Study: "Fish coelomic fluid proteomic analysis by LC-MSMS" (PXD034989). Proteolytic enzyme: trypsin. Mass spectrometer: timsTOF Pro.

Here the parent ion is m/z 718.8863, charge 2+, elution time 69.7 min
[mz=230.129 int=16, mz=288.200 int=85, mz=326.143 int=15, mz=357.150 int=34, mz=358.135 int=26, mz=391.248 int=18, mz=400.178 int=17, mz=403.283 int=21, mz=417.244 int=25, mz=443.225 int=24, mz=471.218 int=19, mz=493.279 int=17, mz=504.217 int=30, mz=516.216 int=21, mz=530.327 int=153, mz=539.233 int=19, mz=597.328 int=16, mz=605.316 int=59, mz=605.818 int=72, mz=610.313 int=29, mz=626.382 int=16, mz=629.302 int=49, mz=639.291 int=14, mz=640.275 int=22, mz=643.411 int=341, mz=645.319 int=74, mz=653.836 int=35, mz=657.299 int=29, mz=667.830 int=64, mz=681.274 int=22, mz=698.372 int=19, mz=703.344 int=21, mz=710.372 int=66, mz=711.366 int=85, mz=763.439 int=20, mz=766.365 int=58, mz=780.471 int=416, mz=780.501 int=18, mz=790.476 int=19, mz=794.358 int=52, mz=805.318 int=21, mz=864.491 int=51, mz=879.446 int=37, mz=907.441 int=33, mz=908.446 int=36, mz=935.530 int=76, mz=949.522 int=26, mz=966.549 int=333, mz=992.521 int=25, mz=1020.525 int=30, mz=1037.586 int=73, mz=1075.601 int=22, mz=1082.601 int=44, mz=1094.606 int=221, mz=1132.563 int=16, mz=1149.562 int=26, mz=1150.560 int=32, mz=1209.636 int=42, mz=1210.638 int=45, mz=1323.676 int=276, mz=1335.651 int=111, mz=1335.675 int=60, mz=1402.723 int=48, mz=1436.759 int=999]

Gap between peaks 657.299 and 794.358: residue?
A gap of 137.059 fits histidine (H), residue mass 137.059.

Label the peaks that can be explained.
y2+ +LR = 288.20; y3+ +E = 417.24; y4+ +L = 530.33; y5+ +L = 643.41; y6+ +H = 780.47; y7+ +W = 966.55; y8+ +A = 1037.59; y9+ +G = 1094.61; y10+ +D = 1209.64; y10++ = 605.32; y11+ +N = 1323.68; b4+ = 400.18; b5+ +A = 471.22; b6+ +W = 657.30; b7+ +H = 794.36; b8+ +L = 907.44; b9+ +L = 1020.53; b10+ +E = 1149.56; y5-NH3+ = 626.38; y6-NH3+ = 763.44; y7-NH3+ = 949.52; y11-NH3++ = 653.84; b6-H2O+ = 639.29; b6-NH3+ = 640.28; a5+ = 443.23; a6+ = 629.30; a7+ = 766.37; a8+ = 879.45; p-NH3++ = 710.37; p+ = 1436.76; int. NDGA = 358.14; int. HLLE = 493.28; y10++ iso1 = 605.82; b8+ iso1 = 908.45; b10+ iso1 = 1150.56; y10+ iso1 = 1210.64

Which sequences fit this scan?
#1 LNDGAWHLLELR (prob. 0.99)

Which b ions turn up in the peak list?
b4, b5, b6, b7, b8, b9 and b10.

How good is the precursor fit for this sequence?
The error is +0.6 ppm, given a calculated m/z of 718.8859.

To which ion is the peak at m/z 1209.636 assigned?
m/z 1209.636 is identified as y10+, representing the last 10 residues (DGAWHLLELR), charge 1+.